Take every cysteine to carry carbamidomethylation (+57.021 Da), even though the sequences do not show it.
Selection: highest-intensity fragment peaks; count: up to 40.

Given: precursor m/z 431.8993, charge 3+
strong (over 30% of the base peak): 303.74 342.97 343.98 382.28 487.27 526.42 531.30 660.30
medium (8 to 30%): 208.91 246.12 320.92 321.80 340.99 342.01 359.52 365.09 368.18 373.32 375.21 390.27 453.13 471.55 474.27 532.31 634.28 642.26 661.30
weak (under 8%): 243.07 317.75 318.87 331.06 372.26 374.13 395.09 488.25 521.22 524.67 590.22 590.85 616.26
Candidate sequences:
#1 NKFPFEGVEVK (0.99)
Observed mass: 1292.676 Da
Peptide ends: one end was not made by the enzyme
Residues whose order the peaks leave open: V10-K11
Fragment matches:
243.07,b2
246.12,y2
317.75,b5++
372.26,b3-H2O
375.21,y3
382.28,b6++
390.27,b3
453.13,y8++
474.27,y4
487.27,b4
488.25,b4 13C
524.67,b9++
526.42,y9++
531.30,y5
532.31,y5 13C
590.22,y10++
616.26,b5-H2O
634.28,b5
660.30,y6
661.30,y6 13C

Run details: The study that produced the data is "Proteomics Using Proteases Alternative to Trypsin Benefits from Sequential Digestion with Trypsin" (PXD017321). Organism: Schizosaccharomyces pombe OY26. Recorded for this sample: strain: oy26; material: whole cell lysate; extract: in-gel digest with AspN. The digest was prepared with Asp-N. Run on LTQ Orbitrap Elite, fragmented with CID. The fragment scans are low resolution (about ±0.5 m/z).